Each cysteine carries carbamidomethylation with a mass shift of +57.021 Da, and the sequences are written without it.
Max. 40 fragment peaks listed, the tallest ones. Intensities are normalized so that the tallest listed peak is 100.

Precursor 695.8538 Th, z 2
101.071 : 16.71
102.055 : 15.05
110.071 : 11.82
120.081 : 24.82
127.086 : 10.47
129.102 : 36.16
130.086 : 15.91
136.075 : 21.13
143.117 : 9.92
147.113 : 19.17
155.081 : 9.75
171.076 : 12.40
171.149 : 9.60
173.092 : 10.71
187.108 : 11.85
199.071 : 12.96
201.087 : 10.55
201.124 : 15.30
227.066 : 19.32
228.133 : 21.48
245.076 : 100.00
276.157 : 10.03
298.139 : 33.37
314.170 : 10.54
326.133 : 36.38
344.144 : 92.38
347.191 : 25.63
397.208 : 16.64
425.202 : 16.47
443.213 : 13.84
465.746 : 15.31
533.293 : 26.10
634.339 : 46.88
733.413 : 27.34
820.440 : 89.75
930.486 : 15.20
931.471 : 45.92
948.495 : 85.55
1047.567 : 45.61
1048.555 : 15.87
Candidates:
1. EN[+0.9840]VVQSVTSVAEK (0.98)
Modified residues: deamidation on N2
Calculated mass: 1389.6987 Da
Error: -4.1 ppm
Share of listed intensity explained: 83%
Bonds covered: 10 of 12
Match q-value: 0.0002
Source protein: Gamma-synuclein (SNCG, O76070)
Position in protein: 46-58
Protein's organism: Homo sapiens
Fragment assignments: 147.113: y1, 276.157: y2, 347.191: y3, 533.293: y5, 634.339: y6, 733.413: y7, 820.440: y8, 948.495: y9, 1047.567: y10, 245.076: b2, 344.144: b3, 443.213: b4, 129.102: y1-H2O, 130.086: y1-NH3, 930.486: y9-H2O, 931.471: y9-NH3, 465.746: y9-H2O^2, 227.066: b2-H2O, 326.133: b3-H2O, 425.202: b4-H2O, 102.055: a1, 173.092: int. AE-CO, 187.108: int. SV, 201.087: int. AE, 201.124: int. VT, 228.133: int. VQ, 314.170: int. N[+0.9840]VV, 101.071: immonium Q

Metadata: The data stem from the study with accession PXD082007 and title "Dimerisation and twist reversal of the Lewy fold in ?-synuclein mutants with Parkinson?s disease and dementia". Sample species: Homo sapiens. Experimental condition: material: brain; extract: sarkosyl-insoluble fraction; method: label-free LC-MS/MS, Q Exactive Plus. The proteins were cleaved with trypsin. Precursors were fragmented using HCD.